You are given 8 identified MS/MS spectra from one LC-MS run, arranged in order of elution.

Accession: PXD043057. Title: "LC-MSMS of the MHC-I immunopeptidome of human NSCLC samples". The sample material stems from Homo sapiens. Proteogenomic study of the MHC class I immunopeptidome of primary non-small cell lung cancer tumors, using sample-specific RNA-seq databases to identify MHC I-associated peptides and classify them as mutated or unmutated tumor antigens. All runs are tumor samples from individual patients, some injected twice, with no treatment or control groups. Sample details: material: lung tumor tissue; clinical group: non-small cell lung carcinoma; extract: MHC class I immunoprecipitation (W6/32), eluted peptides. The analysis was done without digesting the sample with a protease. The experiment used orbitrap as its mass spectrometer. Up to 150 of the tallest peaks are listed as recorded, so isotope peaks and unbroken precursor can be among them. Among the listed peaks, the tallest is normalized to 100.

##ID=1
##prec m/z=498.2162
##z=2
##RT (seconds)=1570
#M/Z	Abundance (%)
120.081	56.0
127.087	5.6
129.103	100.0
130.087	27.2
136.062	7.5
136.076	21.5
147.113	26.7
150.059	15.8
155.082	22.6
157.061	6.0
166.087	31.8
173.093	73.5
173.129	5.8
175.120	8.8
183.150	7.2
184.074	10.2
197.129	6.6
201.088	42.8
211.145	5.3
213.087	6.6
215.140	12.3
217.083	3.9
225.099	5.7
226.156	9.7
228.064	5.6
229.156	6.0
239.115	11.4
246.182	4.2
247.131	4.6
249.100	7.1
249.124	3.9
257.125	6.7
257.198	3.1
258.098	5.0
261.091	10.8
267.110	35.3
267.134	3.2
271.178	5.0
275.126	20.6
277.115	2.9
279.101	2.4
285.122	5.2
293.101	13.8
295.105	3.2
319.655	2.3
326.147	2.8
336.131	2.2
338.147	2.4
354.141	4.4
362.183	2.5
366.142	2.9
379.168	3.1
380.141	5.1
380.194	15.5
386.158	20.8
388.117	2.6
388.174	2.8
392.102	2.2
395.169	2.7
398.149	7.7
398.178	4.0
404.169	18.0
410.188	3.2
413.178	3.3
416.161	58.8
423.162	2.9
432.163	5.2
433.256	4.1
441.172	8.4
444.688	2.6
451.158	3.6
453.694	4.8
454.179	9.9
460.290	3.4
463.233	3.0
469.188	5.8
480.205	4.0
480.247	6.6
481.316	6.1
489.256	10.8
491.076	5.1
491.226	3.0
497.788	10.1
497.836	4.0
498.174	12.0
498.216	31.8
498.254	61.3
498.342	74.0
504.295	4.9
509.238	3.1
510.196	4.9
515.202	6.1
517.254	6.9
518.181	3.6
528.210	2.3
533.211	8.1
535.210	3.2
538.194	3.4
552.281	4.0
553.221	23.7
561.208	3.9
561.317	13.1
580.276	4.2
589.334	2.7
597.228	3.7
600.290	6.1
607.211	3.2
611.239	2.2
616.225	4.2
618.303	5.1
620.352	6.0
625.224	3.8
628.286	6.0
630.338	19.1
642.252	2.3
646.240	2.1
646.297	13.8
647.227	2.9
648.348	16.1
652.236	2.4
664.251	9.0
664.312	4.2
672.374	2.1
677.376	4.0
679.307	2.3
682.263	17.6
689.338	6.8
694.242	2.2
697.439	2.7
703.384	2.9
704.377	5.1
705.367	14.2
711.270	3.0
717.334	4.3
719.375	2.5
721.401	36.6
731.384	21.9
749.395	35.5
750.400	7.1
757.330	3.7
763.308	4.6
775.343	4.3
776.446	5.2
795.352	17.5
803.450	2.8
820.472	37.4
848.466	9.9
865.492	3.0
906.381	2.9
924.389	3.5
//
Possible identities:
1. AEIEHHEM	almost certain
Error: +0.0 ppm
Bond coverage: 7 of 7
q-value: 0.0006
Protein: Protein polybromo-1 (PBRM1, Q86U86)
Protein's organism: Homo sapiens
Measured neutral mass: 994.418 Da
Assignments:
150.059 → y1
173.093 → a2
201.088 → b2
261.091 → y2-H2O
277.115 → y4++
279.101 → y2
362.183 → IEH-H2O internal
380.194 → IEH internal
386.158 → EHH-H2O internal
398.149 → y3-H2O
398.178 → y6++
404.169 → EHH internal
416.161 → y3
453.694 → y7-H2O++
498.216 → p++
509.238 → EIEH internal
517.254 → IEHH internal
533.211 → EHHE internal
535.210 → y4-H2O
552.281 → a5
553.221 → y4
580.276 → b5
664.251 → y5-H2O
682.263 → y5
689.338 → a6
717.334 → b6
795.352 → y6
906.381 → y7-H2O
924.389 → y7
Probable second peptide in the scan: RLYAGSTVK/2 at m/z 497.79, with y1 147.113, y2 246.182, b3 433.256, b4 504.295, b5 561.317, b6 648.348, b7 749.395, b8 848.466

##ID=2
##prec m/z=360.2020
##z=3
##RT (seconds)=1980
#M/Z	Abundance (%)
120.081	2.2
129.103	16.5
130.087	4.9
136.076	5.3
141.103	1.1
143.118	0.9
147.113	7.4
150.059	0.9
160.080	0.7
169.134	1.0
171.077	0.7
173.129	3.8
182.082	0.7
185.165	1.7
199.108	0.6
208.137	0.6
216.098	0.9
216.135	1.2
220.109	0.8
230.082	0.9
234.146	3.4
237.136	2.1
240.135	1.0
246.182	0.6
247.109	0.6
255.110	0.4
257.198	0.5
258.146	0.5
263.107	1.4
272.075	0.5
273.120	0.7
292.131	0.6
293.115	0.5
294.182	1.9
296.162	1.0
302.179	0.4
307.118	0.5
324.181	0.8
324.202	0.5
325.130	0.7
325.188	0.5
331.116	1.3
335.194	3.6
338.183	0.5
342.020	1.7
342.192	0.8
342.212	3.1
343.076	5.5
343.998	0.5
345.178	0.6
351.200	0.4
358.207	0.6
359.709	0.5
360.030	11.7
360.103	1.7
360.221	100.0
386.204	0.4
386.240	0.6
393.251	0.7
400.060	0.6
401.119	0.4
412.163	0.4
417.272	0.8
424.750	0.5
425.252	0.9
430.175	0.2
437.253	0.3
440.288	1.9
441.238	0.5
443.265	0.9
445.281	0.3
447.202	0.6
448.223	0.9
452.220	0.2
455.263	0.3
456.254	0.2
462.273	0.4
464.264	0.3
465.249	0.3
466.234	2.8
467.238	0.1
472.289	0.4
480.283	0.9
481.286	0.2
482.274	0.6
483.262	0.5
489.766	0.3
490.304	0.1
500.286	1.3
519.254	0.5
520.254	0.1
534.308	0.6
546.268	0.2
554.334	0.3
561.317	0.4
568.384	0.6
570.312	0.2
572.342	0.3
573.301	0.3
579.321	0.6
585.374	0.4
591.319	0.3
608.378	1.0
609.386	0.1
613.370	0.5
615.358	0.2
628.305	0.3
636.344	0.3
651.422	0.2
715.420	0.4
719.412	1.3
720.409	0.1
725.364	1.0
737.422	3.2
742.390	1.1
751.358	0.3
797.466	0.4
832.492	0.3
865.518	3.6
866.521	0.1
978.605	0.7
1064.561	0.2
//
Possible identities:
1. KVNTGLMTSK	almost certain
Error: -1.0 ppm
Bond coverage: 7 of 9
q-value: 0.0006
Protein: CAP-Gly domain-containing linker protein 4 (CLIP4, Q8N3C7)
Protein's organism: Homo sapiens
Measured neutral mass: 1077.584 Da
Assignments:
129.103 → y1-H2O
130.087 → y1-NH3
147.113 → y1
216.135 → y2-H2O
234.146 → y2
255.110 → NTG-H2O internal
273.120 → NTG internal
324.202 → b3-H2O
335.194 → y3
342.212 → b3
386.204 → NTGL internal
425.252 → b4-H2O
443.265 → b4
448.223 → y4-H2O
466.234 → y4
467.238 → y4 iso1
472.289 → a5
482.274 → b5-H2O
483.262 → b5-NH3
500.286 → b5
561.317 → y5-H2O
579.321 → y5
585.374 → a6
613.370 → b6
636.344 → y6

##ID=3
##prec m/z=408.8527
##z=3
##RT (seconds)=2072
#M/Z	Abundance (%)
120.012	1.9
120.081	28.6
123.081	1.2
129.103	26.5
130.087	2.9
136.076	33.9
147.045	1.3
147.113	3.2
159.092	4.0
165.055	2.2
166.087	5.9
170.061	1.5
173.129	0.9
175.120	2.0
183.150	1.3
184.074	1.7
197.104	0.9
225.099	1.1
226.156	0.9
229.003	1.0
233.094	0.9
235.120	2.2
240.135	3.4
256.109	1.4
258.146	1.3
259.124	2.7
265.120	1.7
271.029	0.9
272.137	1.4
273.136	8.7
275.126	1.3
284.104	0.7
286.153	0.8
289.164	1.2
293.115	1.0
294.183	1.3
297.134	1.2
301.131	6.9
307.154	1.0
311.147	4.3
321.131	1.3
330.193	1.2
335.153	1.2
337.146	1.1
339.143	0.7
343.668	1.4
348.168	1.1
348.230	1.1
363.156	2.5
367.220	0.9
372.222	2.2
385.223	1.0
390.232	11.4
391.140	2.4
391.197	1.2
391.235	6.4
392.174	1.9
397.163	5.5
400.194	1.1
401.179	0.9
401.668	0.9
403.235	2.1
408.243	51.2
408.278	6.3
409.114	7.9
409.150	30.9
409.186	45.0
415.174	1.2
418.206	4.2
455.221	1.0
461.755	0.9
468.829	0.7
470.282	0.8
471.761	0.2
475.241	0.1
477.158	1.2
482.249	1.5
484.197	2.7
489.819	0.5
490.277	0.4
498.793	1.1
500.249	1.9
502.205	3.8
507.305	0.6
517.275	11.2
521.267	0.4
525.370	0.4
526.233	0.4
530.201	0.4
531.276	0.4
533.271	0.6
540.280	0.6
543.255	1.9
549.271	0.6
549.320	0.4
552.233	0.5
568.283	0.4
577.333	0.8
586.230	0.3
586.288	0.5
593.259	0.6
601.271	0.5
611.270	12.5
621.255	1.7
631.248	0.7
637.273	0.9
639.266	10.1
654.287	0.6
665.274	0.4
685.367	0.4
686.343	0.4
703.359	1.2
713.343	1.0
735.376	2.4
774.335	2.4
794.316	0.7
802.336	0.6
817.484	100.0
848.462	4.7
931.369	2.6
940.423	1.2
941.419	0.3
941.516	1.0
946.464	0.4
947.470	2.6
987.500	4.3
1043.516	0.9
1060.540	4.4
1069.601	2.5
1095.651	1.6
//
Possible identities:
1. HYNSHYEKF	almost certain
Error: +0.2 ppm
Bond coverage: 7 of 8
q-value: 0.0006
Protein: Astrotactin-2 (ASTN2, O75129)
Protein's organism: Homo sapiens
Measured neutral mass: 1223.536 Da
Assignments:
120.081 → imm F
136.076 → imm Y
166.087 → y1
273.136 → a2
294.183 → y2
301.131 → b2
321.131 → NSH-H2O internal
339.143 → NSH internal
397.163 → b3-H2O
401.668 → b6++
415.174 → b3
484.197 → b4-H2O
502.205 → b4
568.283 → y4-H2O
586.288 → y4
611.270 → a5
621.255 → b5-H2O
639.266 → b5
774.335 → a6
802.336 → b6
931.369 → b7

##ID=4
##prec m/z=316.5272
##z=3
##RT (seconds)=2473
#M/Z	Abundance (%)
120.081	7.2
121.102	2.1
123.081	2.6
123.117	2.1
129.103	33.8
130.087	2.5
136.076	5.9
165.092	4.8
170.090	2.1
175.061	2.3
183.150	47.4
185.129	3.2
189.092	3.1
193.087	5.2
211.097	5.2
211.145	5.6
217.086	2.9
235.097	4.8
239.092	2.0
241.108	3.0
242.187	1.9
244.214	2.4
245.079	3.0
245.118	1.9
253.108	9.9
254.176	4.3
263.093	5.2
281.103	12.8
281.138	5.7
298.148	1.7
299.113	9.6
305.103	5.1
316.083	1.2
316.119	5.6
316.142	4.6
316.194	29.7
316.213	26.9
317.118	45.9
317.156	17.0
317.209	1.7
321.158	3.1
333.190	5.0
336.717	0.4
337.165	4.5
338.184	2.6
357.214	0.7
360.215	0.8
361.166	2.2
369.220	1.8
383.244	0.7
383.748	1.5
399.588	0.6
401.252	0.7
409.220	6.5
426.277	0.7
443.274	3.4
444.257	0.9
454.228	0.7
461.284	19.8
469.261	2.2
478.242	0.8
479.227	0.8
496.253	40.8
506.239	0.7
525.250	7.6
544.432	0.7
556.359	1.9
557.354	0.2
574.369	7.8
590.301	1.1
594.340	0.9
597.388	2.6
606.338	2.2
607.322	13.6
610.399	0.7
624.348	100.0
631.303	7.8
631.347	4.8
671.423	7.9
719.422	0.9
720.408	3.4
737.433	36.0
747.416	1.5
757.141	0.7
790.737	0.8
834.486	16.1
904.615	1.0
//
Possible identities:
1. LPIKSARY	almost certain
Error: -0.2 ppm
Bond coverage: 7 of 7
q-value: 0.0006
Measured neutral mass: 946.560 Da
Assignments:
136.076 → imm Y
183.150 → a2
211.145 → b2
242.187 → IK internal
321.158 → y2-NH3
338.184 → y2
360.215 → y6-H2O++
369.220 → y6++
383.748 → b7++
409.220 → y3
443.274 → KSAR internal
478.242 → y4-H2O
479.227 → y4-NH3
496.253 → y4
606.338 → y5-H2O
607.322 → y5-NH3
610.399 → b6
624.348 → y5
719.422 → y6-H2O
720.408 → y6-NH3
737.433 → y6
834.486 → y7

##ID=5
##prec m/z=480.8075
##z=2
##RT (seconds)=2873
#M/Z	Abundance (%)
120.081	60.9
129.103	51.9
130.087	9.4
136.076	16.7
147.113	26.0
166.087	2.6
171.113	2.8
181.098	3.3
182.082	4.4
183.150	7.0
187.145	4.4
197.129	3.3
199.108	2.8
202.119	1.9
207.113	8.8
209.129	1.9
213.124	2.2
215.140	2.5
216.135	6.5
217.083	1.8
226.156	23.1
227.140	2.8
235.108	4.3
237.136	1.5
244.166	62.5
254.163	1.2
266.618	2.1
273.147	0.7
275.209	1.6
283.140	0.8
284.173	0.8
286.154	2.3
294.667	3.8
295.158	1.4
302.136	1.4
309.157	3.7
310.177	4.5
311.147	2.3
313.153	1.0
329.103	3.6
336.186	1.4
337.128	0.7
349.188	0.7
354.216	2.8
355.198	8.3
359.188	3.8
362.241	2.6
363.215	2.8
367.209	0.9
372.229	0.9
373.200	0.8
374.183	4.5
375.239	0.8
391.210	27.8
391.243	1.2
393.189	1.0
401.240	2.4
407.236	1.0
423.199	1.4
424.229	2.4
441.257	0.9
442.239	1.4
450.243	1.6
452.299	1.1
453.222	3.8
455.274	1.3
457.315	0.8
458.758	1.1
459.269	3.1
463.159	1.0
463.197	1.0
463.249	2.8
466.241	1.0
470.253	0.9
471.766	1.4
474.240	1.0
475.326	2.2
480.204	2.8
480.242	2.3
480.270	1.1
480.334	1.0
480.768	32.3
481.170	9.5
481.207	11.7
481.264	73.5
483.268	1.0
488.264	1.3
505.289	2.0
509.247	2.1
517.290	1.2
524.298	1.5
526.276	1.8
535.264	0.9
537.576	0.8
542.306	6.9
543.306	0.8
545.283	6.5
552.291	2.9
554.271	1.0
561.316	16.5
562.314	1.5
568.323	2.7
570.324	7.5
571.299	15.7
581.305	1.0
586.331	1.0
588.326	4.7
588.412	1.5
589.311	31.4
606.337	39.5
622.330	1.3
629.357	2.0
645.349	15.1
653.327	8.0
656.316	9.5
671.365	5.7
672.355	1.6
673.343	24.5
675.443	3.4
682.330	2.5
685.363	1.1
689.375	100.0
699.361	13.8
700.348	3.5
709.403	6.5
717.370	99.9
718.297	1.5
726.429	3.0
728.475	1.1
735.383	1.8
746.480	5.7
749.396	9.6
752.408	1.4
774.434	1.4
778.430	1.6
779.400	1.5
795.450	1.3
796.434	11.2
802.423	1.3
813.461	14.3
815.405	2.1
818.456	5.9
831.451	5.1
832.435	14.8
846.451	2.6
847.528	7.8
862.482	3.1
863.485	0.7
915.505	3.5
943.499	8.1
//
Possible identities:
1. ITASILSKK	highly likely
Error: -1.1 ppm
Bond coverage: 8 of 8
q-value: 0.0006
Protein: Thymidine phosphorylase (TYMP, P19971)
Protein's organism: Homo sapiens
Measured neutral mass: 959.600 Da
Assignments:
129.103 → y1-H2O
130.087 → y1-NH3
147.113 → y1
187.145 → a2
197.129 → b2-H2O
215.140 → b2
275.209 → y2
355.198 → b4-H2O
362.241 → y3
457.315 → y4-H2O
475.326 → y4
588.412 → y5
675.443 → y6
728.475 → y7-H2O
746.480 → y7
847.528 → y8

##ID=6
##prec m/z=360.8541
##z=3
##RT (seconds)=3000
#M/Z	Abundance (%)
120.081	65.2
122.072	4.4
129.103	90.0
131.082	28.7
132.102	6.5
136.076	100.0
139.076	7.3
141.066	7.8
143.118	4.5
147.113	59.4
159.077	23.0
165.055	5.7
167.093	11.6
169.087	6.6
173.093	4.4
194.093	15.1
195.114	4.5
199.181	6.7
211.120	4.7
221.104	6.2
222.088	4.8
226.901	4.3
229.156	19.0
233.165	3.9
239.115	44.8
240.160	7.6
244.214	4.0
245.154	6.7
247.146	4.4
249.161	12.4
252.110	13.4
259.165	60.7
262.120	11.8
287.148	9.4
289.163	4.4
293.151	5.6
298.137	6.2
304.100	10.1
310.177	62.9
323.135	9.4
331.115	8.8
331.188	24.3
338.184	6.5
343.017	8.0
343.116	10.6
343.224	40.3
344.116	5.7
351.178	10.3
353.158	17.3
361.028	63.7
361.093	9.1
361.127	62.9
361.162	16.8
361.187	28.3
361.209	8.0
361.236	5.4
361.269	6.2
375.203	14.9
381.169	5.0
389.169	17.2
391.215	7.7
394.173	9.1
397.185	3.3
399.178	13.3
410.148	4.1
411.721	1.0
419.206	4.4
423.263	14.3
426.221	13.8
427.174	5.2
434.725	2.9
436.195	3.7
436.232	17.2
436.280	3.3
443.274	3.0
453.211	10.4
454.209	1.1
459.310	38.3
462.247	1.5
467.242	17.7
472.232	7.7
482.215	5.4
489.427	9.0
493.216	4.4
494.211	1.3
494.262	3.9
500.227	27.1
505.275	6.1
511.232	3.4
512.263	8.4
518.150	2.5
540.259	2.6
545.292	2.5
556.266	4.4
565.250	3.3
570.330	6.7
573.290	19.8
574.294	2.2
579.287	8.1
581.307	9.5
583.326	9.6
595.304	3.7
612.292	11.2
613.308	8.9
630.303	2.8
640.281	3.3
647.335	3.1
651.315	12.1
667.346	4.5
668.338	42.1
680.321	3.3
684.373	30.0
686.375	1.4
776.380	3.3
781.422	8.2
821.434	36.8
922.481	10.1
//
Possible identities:
1. GTTHNFLYK	almost certain
Error: +0.4 ppm
Bond coverage: 8 of 8
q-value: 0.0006
Protein: Cytosolic phospholipase A2 gamma (PLA2G4C, Q9UP65)
Protein's organism: Homo sapiens
Measured neutral mass: 1079.540 Da
Assignments:
120.081 → imm F
129.103 → y1-H2O
131.082 → a2
136.076 → imm Y
141.066 → b2-H2O
147.113 → y1
159.077 → b2
293.151 → y2-NH3
310.177 → y2
353.158 → THN internal
375.203 → NFL internal
397.185 → b4
399.178 → HNF internal
423.263 → y3
454.209 → TTHN internal
493.216 → b5-H2O
500.227 → THNF internal
511.232 → b5
512.263 → y8++
570.330 → y4
640.281 → b6-H2O
667.346 → y5-NH3
684.373 → y5
821.434 → y6
922.481 → y7

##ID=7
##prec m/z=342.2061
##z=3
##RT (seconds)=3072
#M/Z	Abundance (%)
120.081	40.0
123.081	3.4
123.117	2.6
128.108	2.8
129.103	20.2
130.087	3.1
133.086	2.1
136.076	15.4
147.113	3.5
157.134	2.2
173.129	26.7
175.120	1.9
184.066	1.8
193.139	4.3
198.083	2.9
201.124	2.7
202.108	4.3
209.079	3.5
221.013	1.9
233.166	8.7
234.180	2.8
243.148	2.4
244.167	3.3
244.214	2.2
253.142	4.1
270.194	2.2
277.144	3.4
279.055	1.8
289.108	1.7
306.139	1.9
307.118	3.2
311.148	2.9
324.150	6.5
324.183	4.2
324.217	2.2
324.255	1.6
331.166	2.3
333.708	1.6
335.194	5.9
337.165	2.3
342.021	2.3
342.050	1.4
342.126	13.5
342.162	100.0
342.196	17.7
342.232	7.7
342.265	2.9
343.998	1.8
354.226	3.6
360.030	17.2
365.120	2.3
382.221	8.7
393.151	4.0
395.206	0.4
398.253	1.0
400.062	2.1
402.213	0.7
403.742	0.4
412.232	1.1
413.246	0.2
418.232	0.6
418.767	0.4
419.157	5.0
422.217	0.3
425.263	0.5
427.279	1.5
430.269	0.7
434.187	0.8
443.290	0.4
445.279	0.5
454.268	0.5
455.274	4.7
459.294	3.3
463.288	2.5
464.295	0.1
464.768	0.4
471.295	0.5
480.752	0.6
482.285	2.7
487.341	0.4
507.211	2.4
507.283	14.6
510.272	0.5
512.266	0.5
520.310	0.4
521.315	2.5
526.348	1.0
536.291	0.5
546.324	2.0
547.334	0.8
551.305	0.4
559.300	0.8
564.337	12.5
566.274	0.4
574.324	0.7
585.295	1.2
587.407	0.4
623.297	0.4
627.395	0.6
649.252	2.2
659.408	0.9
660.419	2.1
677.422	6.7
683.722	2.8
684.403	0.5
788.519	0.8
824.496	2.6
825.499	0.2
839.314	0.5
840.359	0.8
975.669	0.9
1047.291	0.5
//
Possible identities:
1. SIFLTKSTK	almost certain
Error: +0.0 ppm
Bond coverage: 6 of 8
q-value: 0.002
Measured neutral mass: 1023.596 Da
Assignments:
120.081 → imm F
129.103 → y1-H2O
130.087 → y1-NH3
147.113 → y1
173.129 → a2
201.124 → b2
335.194 → y3
403.742 → y7-H2O++
418.232 → TKST internal
430.269 → LTKS internal
445.279 → y4-H2O
463.288 → y4
464.295 → y4 iso1
546.324 → y5-H2O
564.337 → y5
659.408 → y6-H2O
677.422 → y6
824.496 → y7
825.499 → y7 iso1

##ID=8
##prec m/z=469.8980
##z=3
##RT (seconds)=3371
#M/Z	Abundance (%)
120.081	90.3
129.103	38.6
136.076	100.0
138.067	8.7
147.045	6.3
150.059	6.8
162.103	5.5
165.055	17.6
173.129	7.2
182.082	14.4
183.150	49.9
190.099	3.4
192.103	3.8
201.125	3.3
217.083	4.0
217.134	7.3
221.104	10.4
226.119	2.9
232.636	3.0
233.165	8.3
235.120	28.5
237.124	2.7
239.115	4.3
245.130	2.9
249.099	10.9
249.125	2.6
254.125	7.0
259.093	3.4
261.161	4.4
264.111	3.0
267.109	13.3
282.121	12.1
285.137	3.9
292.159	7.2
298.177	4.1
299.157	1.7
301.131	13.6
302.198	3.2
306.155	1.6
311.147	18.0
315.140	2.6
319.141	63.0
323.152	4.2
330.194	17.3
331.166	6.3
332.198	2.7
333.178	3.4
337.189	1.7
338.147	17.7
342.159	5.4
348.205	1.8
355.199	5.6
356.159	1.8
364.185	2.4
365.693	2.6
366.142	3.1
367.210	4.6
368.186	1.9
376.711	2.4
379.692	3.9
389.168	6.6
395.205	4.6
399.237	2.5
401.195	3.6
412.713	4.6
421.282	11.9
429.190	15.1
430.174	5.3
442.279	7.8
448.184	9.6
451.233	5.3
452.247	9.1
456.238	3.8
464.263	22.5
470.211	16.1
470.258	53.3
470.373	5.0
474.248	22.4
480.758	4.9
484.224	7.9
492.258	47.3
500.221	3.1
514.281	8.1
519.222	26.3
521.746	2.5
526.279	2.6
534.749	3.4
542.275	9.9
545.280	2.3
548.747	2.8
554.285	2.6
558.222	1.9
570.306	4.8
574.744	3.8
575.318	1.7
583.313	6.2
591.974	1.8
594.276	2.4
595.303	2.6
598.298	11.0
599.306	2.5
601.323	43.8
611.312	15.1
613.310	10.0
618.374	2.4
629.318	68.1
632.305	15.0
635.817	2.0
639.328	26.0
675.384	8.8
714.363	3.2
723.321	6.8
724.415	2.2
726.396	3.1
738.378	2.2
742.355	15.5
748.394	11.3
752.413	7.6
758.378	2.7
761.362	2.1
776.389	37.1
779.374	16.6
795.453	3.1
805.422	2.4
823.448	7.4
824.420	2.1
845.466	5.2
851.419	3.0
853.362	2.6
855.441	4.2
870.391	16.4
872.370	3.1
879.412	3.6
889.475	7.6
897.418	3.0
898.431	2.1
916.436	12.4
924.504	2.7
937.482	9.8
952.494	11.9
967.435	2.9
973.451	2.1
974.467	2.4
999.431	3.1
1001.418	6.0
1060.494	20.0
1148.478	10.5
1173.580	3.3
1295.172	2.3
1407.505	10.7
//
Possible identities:
1. HPISGHFIAEHY	almost certain
Error: -0.7 ppm
Bond coverage: 11 of 11
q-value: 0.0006
Protein: Sphingolipid delta(4)-desaturase DES1 (DEGS1, O15121)
Protein's organism: Homo sapiens
Measured neutral mass: 1406.672 Da
Assignments:
120.081 → imm F
136.076 → imm Y
173.129 → IS-CO internal
182.082 → y1
201.125 → IS internal
233.165 → FI-CO internal
235.120 → b2
239.115 → EH-CO internal
249.099 → EH-H2O internal
261.161 → FI internal
264.111 → SGH-H2O internal
267.109 → EH internal
282.121 → SGH internal
285.137 → HF internal
298.177 → PIS internal
301.131 → y2-H2O
306.155 → b6-H2O++
319.141 → y2
330.194 → b3-H2O
332.198 → FIA internal
338.147 → AEH internal
342.159 → GHF internal
348.205 → b3
355.199 → PISG internal
379.692 → b7-H2O++
395.205 → ISGH internal
429.190 → SGHF internal
430.174 → y3-H2O
448.184 → y3
451.233 → IAEH internal
464.263 → a5
474.248 → b5-H2O
480.758 → b9++
492.258 → b5
519.222 → y4
521.746 → y9-H2O++
545.280 → b10++
601.323 → a6
611.312 → b6-H2O
629.318 → b6
632.305 → y5
635.817 → y11++
639.328 → PISGHF internal
748.394 → a7
758.378 → b7-H2O
761.362 → y6-H2O
776.389 → b7
779.374 → y6
889.475 → b8
916.436 → y7
973.451 → y8
1060.494 → y9
1173.580 → y10